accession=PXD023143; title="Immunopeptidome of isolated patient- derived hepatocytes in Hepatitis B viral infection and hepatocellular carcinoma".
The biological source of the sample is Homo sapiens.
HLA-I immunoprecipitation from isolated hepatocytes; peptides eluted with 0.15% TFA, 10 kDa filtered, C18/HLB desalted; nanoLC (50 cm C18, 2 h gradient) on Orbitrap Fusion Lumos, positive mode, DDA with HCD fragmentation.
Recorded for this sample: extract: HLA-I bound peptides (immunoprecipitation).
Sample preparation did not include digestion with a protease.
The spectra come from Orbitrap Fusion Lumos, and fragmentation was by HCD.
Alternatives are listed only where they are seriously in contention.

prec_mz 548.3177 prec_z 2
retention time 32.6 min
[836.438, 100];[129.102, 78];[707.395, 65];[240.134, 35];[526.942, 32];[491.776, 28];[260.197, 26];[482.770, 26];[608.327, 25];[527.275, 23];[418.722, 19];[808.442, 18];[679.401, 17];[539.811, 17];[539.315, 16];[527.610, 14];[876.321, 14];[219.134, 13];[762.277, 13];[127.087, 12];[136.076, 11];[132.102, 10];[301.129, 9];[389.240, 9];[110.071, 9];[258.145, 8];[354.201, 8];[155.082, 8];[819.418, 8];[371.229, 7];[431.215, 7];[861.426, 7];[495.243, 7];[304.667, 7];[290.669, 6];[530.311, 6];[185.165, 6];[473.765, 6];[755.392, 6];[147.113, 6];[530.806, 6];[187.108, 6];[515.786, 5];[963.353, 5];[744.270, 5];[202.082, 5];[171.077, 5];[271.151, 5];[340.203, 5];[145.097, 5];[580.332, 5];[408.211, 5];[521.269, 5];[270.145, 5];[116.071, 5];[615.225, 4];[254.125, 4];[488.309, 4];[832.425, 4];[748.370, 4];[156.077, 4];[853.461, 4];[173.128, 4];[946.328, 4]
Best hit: NRHSLVEKL [high]
PTMs: none; Precursor error: +1.1 ppm; Share of listed intensity explained: 52%; Cleavages seen: 7 of 8; Measured neutral mass: 1094.621 Da; Order not shown by the fragments: N1-R2
What each peak is: 836.438 [b7]; 707.395 [b6]; 240.134 [EK-H2O internal]; 260.197 [y2]; 482.770 [b8 2+]; 608.327 [b5]; 418.722 [b7 2+]; 808.442 [a7]; 679.401 [a6]; 539.315 [precursor-H2O 2+]; 132.102 [y1]; 389.240 [y3]; 110.071 [imm. H]; 258.145 [EK internal]; 354.201 [b6 2+]; 819.418 [b7-NH3]; 371.229 [y3-H2O]; 495.243 [b4]; 304.667 [b5 2+]; 473.765 [b8-H2O 2+]; 271.151 [b2]; 580.332 [a5]; 408.211 [b3]; 254.125 [b2-NH3]; 488.309 [y4]